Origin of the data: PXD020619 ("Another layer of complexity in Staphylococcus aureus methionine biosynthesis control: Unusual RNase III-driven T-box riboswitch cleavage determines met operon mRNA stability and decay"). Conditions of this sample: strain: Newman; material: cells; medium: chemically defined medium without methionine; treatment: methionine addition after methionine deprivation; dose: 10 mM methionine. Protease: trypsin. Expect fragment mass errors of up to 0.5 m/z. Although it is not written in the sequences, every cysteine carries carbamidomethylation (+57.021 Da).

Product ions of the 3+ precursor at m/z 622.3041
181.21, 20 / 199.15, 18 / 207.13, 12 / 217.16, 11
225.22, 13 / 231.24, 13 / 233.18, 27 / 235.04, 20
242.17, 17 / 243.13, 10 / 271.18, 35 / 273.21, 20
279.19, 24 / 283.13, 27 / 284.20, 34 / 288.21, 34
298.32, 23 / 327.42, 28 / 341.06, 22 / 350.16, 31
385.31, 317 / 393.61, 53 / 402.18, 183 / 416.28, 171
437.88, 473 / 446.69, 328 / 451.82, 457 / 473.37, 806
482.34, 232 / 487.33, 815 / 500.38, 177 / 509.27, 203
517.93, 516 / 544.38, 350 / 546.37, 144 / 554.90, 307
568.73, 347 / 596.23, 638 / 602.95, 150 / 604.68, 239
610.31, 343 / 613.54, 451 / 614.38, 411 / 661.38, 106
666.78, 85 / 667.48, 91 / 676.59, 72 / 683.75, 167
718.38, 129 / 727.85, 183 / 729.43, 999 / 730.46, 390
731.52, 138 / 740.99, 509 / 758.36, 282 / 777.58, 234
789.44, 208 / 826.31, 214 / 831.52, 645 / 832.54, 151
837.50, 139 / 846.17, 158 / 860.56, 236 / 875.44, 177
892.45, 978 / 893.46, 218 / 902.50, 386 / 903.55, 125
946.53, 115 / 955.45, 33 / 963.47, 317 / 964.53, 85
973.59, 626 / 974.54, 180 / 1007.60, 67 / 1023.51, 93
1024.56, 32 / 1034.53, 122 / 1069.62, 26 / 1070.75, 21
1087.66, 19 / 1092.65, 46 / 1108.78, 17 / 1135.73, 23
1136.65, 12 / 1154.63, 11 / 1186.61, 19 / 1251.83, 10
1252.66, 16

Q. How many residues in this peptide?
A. Number of residues: 16.

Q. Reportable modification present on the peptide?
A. Modifications to report: none.

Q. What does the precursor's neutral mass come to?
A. In daltons, 1863.890, from (m/z − 1.00728) × 3.

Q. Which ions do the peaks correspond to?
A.
y2-17	271.18
a2	273.21
b2-18	283.13
b2-17	284.20
y2	288.21
y3	385.31
b7^2+	416.28
b8^2+	451.82
y8^2+ or y4-18	482.34
b9^2+	487.33
y4	500.38
y9^2+	517.93
b10^2+	568.73
y11^2+	602.95
y5	614.38
b5	661.38
y12-18^2+	667.48
y12^2+	676.59
b12^2+	683.75
b6	718.38
y6	729.43
y6 iso1	730.46
b13^2+	740.99
b14^2+	789.44
b7	831.52
b7 iso1	832.54
b15^2+	846.17
y7-17	875.44
y7	892.45
y7 iso1	893.46
b8	902.50
b8 iso1	903.55
b9-18	955.45
y8	963.47
y8 iso1	964.53
b9	973.59
b9 iso1	974.54
y9	1034.53

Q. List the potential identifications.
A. YHNVFGIAAYDNDPLR (prob. 0.99)